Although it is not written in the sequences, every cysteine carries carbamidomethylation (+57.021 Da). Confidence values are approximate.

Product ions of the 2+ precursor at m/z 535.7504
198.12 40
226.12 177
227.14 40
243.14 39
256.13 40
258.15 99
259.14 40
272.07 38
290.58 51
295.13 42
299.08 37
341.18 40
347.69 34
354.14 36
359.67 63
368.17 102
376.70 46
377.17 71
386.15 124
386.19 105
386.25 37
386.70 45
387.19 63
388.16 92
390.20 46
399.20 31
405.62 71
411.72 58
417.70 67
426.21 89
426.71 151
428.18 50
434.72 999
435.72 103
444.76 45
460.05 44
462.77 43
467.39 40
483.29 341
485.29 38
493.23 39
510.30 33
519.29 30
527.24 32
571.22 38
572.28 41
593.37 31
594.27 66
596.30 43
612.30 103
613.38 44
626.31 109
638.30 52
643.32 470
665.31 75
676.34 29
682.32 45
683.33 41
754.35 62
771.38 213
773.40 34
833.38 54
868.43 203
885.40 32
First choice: SDPQCPKPAA
Probability: 99%
Molecular formula: C44H71N13O16S
Theoretical neutral mass: 1069.4862 Da
Backbone bonds with an ion: 6 of 9
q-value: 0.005
Measured neutral mass: 1069.486 Da
Fragment ions: int. PQ-CO (198.12), int. PQ (226.12), y3 (258.15), int. PQC (386.15), y7 2+ (386.19), y4 (386.25), y8-NH3 2+ (426.21), b4 (428.18), y8 2+ (434.72), y5 (483.29), precursor-NH3 2+ (527.24), y6-NH3 (626.31), y6 (643.32), y7-NH3 (754.35), y7 (771.38), y8 (868.43)

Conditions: Sample species: Ovis aries. Protein cleavage by trypsin. Note that the instrument was timsTOF Pro.